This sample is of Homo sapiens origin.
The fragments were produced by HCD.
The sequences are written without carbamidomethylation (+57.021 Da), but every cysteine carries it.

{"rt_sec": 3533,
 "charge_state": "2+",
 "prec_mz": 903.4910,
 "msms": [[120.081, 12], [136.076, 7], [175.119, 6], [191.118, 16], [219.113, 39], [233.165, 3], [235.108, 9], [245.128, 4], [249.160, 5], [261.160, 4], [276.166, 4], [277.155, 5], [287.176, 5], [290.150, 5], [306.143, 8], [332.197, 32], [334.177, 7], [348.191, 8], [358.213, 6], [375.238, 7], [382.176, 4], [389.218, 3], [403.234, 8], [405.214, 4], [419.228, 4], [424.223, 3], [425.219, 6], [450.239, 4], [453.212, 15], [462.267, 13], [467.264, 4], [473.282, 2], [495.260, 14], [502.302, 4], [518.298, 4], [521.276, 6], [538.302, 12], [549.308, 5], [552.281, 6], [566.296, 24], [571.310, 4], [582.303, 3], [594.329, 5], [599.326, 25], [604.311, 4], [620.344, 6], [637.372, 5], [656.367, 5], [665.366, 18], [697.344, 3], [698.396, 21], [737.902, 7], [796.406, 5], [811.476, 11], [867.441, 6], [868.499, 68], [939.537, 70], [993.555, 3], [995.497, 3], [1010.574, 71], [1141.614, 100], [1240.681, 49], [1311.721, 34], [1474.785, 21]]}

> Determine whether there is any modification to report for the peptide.
No, nothing to report.

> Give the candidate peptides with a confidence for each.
{"AFIYAVMAAGLVHSVTR": "99%"}

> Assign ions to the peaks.
y(1) 175.119, y(2) 276.166, y(3) 375.238, y(4) 462.267, y(5) 599.326, y(6) 698.396, y(7) 811.476, y(8) 868.499, y(9) 939.537, y(10) 1010.574, y(11) 1141.614, y(11)++ 571.310, y(12) 1240.681, y(13) 1311.721, y(13)++ 656.367, y(14) 1474.785, y(14)++ 737.902, b(2) 219.113, b(3) 332.197, b(4) 495.260, b(5) 566.296, b(6) 665.366, b(7) 796.406, b(8) 867.441, b(10) 995.497, y(5)-NH3 582.303, y(10)-NH3 993.555, a(2) 191.118, a(4) 467.264, a(5) 538.302, a(6) 637.372, FI-CO internal 233.165, YA internal 235.108, IY-CO internal 249.160, FI internal 261.160, IY internal 277.155, YAV internal 334.177, IYA internal 348.191, FIY internal 424.223, immonium F 120.081, immonium Y 136.076

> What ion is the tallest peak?
The identity of the m/z 1141.614 peak is y(11): the last 11 residues (MAAGLVHSVTR), charge 1+.

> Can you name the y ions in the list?
y1, y2, y3, y4, y5, y6, y7, y8, y9, y10, y11, y12, y13 and y14.

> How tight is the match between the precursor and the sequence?
Theoretical m/z = 903.4902, thus error = +0.9 ppm.